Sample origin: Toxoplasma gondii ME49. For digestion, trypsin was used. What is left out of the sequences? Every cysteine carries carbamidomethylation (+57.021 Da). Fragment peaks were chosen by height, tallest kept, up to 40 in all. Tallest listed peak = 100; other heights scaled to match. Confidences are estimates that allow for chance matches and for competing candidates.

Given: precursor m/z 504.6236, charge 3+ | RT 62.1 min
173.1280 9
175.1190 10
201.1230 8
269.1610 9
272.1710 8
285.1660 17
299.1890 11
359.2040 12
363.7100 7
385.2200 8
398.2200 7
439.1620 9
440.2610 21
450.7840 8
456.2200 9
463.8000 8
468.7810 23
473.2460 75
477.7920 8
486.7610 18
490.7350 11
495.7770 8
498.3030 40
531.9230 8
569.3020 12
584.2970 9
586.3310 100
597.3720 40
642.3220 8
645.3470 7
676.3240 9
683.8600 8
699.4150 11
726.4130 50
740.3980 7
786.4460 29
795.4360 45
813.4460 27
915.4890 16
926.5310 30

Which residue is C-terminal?
That is arginine (R).

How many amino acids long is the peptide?
The peptide has 13 residues.

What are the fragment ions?
y5 (586.3310); y4 (473.2460); b6 (726.4130); b7-H2O (795.4360); b5 (597.3720); b4 (498.3030); b8 (926.5310); y7 (786.4460); b7 (813.4460); y8 (915.4890); y5-NH3 (569.3020); y3 (359.2040); y6 (699.4150); b5 2+ (299.1890); y1 (175.1190); y4-NH3 (456.2200); int. SI-CO (173.1280); b3 (385.2200); y2 (272.1710); int. SI (201.1230); b6 2+ (363.7100); b7-H2O 2+ (398.2200)

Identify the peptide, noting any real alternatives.
RLDLVESILNSPR [confident, 99%]